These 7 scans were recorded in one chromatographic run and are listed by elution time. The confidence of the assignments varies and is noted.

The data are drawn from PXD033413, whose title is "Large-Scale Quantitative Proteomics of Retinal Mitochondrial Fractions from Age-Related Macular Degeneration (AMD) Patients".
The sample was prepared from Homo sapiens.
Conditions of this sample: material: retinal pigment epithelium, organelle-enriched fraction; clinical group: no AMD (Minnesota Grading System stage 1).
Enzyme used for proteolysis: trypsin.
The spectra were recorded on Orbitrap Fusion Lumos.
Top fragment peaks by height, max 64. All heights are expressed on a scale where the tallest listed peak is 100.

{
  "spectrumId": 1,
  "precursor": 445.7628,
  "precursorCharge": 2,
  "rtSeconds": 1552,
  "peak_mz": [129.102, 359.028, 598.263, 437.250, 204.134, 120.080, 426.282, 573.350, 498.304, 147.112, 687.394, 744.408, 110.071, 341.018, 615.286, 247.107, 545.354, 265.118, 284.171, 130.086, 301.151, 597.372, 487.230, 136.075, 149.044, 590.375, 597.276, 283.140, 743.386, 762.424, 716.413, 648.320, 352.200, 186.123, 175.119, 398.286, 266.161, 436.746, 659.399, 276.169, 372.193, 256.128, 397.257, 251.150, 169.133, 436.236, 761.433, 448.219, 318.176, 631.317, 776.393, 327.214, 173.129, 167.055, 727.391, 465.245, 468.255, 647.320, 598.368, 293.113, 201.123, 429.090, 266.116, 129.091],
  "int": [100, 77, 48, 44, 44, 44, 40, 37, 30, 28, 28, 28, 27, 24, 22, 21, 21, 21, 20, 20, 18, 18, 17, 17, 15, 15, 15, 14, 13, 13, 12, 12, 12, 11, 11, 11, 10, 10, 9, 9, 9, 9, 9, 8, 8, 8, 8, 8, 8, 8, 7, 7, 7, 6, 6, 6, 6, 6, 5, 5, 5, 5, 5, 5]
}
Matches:
- RVAVFNGK [99%]
Formula: C40H67N13O10 | Explained intensity: 45%
Fragment matches:
120.080 → Imm-F
129.102 → y1-H2O
130.086 → y1-NH3
147.112 → y1
186.123 → y2-H2O
204.134 → y2
301.151 → y3-NH3
318.176 → y3
327.214 → b3
398.286 → a4
426.282 → b4
437.250 → prec-NH3^2
448.219 → y4-NH3
465.245 → y4
545.354 → a5
573.350 → b5
659.399 → a6
687.394 → b6
727.391 → b7-NH3
744.408 → b7

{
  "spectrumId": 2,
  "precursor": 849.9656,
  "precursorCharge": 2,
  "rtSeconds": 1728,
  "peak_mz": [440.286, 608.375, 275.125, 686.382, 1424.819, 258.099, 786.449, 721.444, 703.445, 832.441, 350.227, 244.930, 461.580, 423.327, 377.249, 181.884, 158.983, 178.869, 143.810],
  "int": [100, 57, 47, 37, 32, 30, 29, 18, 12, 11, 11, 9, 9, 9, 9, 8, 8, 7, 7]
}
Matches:
- HHPVTVQTIPQATAAK [60%]
- something unlisted [40%]
Fragment matches:
275.125 → b2
686.382 → y7
1424.819 → y14

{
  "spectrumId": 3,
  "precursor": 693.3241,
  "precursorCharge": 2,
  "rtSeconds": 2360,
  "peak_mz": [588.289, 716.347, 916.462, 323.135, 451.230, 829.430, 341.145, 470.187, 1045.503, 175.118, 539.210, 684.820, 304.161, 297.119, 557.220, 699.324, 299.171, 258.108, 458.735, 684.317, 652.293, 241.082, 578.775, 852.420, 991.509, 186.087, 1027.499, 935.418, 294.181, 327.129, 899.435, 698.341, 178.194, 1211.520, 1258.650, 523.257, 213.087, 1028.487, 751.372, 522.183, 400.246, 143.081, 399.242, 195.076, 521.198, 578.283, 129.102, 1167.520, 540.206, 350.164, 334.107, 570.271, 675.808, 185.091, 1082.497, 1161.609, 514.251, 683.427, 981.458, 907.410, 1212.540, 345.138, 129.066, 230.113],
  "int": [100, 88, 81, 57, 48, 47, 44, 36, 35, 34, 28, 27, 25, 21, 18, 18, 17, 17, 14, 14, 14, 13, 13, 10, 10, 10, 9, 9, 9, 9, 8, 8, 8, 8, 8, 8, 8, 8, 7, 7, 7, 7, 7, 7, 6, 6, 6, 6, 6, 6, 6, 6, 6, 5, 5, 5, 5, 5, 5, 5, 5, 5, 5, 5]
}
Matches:
- (pyro)-QTQESIQHFER [99%]
Formula: C59H88N18O21 | Explained intensity: 78%
Fragment matches:
175.118 → y1
185.091 → a2
195.076 → b2-H2O
213.087 → b2
230.113 → TQ internal
258.108 → QE internal
304.161 → y2
323.135 → b3-H2O
327.129 → QES-H2O internal
341.145 → b3
345.138 → QES internal
350.164 → y5-NH3^2
451.230 → y3
458.735 → y7^2
470.187 → b4
514.251 → y8-H2O^2
523.257 → y8^2
539.210 → b5-H2O
557.220 → b5
578.283 → y9-H2O^2
578.775 → y9-NH3^2
588.289 → y4
652.293 → b6-H2O
684.317 → prec-H2O^2
698.341 → y5-H2O
699.324 → y5-NH3
716.347 → y5
829.430 → y6
899.435 → y7-NH3
916.462 → y7
935.418 → b8
1027.499 → y8-H2O
1028.487 → y8-NH3
1045.503 → y8
1082.497 → b9
1211.520 → b10

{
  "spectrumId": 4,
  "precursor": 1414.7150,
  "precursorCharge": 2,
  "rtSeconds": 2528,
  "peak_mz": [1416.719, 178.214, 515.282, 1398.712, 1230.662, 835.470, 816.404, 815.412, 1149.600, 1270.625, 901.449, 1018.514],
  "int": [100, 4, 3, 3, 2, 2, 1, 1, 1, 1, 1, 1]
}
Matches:
- AISEAGIFC(cam)LVNHVSFC(cam)YLIVLM(ox)R [60%]
- something unlisted [40%]
Fragment matches:
1230.662 → y9
1270.625 → y21-NH3^2
1398.712 → y11-H2O
1416.719 → y11

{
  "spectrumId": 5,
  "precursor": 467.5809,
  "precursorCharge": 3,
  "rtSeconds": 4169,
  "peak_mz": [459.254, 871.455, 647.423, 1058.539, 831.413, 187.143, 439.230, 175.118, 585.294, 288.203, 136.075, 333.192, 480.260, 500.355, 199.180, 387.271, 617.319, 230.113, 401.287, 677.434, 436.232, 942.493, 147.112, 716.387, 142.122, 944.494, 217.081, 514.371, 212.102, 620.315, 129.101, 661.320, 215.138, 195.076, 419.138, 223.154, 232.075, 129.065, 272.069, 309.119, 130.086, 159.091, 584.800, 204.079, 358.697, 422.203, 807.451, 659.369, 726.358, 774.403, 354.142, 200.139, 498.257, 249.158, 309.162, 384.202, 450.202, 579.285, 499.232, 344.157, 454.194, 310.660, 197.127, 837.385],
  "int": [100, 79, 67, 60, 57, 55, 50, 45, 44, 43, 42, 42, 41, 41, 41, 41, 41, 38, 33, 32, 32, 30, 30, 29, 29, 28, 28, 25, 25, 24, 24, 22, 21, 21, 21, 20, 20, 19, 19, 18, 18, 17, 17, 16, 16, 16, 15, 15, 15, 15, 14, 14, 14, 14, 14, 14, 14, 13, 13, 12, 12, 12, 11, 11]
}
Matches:
- ITQNLDVHFWK [99%]
Formula: C66H97N17O17 | Explained intensity: 36%
Fragment matches:
129.101 → y1-H2O
130.086 → y1-NH3
147.112 → y1
159.091 → Imm-W
187.143 → a2
197.127 → b2-H2O
215.138 → b2
309.162 → y4^2
333.192 → y2
344.157 → TQN internal
358.697 → y5^2
384.202 → VHF internal
439.230 → b4-H2O
480.260 → y3
499.232 → DVHF internal
584.800 → y9-H2O^2
585.294 → y9-NH3^2
617.319 → y4
716.387 → y5
831.413 → y6
944.494 → y7
1058.539 → y8
Another precursor seems to contribute: ILAC(cam)APLYHWR/3 at m/z 467.25, with y1 175.118, y3 498.257, y4 661.320, y5 774.403, y6 871.455, y7 942.493

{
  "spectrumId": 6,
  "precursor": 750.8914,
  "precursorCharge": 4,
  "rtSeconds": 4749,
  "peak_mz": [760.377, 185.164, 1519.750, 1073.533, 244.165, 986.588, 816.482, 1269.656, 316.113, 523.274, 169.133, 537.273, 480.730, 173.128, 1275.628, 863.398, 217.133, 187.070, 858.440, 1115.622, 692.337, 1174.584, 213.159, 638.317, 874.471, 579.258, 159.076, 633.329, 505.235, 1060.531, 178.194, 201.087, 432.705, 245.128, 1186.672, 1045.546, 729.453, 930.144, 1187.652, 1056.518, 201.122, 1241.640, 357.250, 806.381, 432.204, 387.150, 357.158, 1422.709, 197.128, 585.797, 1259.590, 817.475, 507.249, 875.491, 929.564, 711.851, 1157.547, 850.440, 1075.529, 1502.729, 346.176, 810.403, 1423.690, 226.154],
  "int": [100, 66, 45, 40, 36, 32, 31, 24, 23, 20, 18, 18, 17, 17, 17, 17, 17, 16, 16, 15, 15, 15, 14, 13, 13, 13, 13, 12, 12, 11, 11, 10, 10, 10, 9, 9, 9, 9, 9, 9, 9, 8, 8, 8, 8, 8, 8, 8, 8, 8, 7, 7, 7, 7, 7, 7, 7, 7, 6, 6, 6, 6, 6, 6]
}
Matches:
- VIPSQEHLNGPLPVPFTNGEIQKENSR [90%]
Formula: C132H210N38O42 | Explained intensity: 41%
Fragment matches:
185.164 → a2
213.159 → b2
245.128 → y2-NH3
346.176 → PFT internal
505.235 → y4
507.249 → y13^3
633.329 → y5
638.317 → y11^2
692.337 → PSQEHL internal
711.851 → y12^2
760.377 → y13^2
858.440 → y15^2
874.471 → y7
930.144 → y25^3
1060.531 → y9
1157.547 → y10-NH3
1174.584 → y10
1275.628 → y11
1422.709 → y12
1502.729 → y13-NH3
1519.750 → y13
Another precursor seems to contribute: DAEAEGLSGTTLLPK/2 at m/z 751.39, with b2 187.070, y2 244.165, b3 316.113, y3 357.250, b4 387.150, y7 729.453, y8 816.482, y9 929.564, y10 986.588, y11 1115.622, y12 1186.672

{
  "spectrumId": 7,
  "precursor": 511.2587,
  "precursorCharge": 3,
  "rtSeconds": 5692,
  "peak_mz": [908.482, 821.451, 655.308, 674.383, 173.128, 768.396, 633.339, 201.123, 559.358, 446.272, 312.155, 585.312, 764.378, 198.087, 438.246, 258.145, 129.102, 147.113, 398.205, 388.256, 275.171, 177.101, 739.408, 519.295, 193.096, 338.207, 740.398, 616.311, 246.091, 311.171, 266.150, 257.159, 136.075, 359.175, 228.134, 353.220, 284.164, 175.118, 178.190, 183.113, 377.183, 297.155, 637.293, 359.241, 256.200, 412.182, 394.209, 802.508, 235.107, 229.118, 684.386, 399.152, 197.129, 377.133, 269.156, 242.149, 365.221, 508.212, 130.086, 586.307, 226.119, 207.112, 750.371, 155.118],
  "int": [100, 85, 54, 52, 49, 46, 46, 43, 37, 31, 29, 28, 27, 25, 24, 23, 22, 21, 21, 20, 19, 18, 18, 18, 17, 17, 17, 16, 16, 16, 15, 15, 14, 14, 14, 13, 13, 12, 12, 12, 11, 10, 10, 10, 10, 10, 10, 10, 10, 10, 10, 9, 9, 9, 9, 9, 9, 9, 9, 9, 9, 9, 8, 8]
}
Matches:
- KFYTDLMNMIQK [99%]
Formula: C69H110N16O19S2 | Explained intensity: 31%
Fragment matches:
129.102 → y1-H2O
130.086 → y1-NH3
136.075 → Imm-Y
147.113 → y1
257.159 → y2-H2O
258.145 → y2-NH3
275.171 → y2
359.175 → LMN internal
377.133 → MNM internal
388.256 → y3
519.295 → y4
616.311 → y5-NH3
633.339 → y5
637.293 → b5-H2O
655.308 → b5
740.398 → a6
764.378 → y6
768.396 → b6